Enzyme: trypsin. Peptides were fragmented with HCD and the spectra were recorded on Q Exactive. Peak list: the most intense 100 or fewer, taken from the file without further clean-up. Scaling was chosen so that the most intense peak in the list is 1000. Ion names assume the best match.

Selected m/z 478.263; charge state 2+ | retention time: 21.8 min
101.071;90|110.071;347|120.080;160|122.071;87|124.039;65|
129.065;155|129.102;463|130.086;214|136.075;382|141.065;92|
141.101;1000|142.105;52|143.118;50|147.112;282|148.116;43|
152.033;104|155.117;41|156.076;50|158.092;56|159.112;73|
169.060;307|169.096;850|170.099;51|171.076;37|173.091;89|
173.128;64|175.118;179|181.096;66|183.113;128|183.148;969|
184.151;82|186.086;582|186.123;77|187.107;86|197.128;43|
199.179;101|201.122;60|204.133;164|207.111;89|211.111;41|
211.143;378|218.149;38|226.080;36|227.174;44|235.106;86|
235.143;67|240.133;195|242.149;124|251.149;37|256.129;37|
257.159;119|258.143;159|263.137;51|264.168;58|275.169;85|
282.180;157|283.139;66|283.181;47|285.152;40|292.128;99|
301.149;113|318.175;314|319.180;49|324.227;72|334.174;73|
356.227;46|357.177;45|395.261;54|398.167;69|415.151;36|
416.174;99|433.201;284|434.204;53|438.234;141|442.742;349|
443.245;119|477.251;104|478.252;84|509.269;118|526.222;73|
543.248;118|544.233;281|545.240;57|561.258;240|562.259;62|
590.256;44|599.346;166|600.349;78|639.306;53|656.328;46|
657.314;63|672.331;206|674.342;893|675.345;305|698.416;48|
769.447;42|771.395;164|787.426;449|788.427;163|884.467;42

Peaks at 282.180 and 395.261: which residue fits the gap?
The gap equals 113.081 and corresponds to leucine or isoleucine (L/I), which has a residue mass of 113.084.

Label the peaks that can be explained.
ion	m/z
Imm-Q	101.071
y1-H2O	129.102
y1-NH3	130.086
a2	141.101
a2 13C	142.105
y1	147.112
y1 13C	148.116
b2	169.096
b2 13C	170.099
internal PI-CO	183.148
internal PI-CO 13C	184.151
y2-H2O	186.123
y2-NH3	187.107
internal IL-CO	199.179
y2	204.133
internal PI	211.143
internal IL	227.174
internal LQ	242.149
b3-H2O	264.168
b3	282.180
b3 13C	283.181
y3-NH3	301.149
y3	318.175
y3 13C	319.180
internal PIL	324.227
internal LQD	357.177
b4	395.261
internal QDNG	415.151
y4-NH3	416.174
y4	433.201
y4 13C	434.204
y8^2	442.742
y8^2 13C	443.245
y5-H2O	543.248
y5-NH3	544.233
y5-NH3 13C	545.240
y5	561.258
y5 13C	562.259
y6-H2O	656.328
y6-NH3	657.314
y6	674.342
y6 13C	675.345
y7	787.426
y7 13C	788.427

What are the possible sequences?
APILQDNGK
Confidence: near certain

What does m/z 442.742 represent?
For m/z 442.742, the assignment is y8^2: the last 8 residues (PILQDNGK), charge 2+.

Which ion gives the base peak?
m/z 141.101: a2, the first 2 residues (AP), charge 1+, minus CO.

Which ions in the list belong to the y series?
y1, y2, y3, y4, y5, y6, y7 and y8.

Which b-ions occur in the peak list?
b2, b3 and b4.